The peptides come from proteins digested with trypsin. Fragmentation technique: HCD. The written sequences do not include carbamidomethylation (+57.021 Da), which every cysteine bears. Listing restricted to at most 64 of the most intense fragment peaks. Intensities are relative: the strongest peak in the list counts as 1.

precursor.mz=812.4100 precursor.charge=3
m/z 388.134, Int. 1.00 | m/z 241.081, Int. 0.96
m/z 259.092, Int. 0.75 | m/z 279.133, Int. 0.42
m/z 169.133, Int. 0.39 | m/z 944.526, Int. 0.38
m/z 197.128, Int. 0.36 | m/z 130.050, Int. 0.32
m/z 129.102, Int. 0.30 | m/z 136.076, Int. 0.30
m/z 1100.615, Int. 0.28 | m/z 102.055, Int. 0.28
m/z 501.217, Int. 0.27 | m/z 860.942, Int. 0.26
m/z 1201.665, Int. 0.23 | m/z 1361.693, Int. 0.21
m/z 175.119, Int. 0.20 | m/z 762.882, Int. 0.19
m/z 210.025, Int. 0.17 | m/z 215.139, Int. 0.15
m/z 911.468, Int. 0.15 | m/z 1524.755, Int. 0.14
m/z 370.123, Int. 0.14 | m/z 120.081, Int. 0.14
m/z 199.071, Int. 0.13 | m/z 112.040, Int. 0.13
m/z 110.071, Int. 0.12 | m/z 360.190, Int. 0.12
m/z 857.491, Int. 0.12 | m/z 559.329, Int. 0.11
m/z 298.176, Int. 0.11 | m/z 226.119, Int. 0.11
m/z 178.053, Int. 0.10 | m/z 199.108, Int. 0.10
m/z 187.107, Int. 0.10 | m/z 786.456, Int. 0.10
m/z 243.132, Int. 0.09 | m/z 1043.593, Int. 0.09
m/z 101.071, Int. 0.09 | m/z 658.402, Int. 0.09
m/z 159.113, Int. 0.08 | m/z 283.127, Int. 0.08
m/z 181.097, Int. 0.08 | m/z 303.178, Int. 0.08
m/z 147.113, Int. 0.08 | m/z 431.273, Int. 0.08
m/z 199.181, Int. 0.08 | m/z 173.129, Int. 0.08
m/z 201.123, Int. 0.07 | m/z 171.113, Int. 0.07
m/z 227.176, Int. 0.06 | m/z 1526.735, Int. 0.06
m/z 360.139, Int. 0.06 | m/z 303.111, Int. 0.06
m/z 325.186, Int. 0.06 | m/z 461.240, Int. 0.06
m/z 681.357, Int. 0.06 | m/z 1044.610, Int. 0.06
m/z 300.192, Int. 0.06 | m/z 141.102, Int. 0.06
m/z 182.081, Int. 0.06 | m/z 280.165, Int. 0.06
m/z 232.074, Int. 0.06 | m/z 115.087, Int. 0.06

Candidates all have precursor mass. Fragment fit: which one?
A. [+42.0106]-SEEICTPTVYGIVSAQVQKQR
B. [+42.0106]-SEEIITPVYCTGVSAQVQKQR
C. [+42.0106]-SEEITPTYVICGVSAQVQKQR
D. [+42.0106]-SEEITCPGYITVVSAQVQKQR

B fits best.

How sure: 0.99
Peak assignments:
y1: 175.119
y2: 303.178
y3: 431.273
y4: 559.329
y4^2: 280.165
y5: 658.402
y6: 786.456
y7: 857.491
y8: 944.526
y9: 1043.593
y10: 1100.615
y11: 1201.665
y12: 1361.693
y12^2: 681.357
y13: 1524.755
y13^2: 762.882
y15^2: 860.942
b1: 130.050
b2: 259.092
b3: 388.134
b4: 501.217
b8: 911.468
b2-18: 241.081
b3-18: 370.123
a1: 102.055
a3: 360.139
int VS-28: 159.113
int PV-28: 169.133
int TP-28: 171.113
int TP-18: 181.097
int VS: 187.107
int PV: 197.128
int TP: 199.108
int II-28: 199.181
int IT: 215.139
int II: 227.176
int EI: 243.132
int TPV: 298.176
int PVY: 360.190
int TPVY: 461.240
Imm-Q: 101.071
Imm-Y: 136.076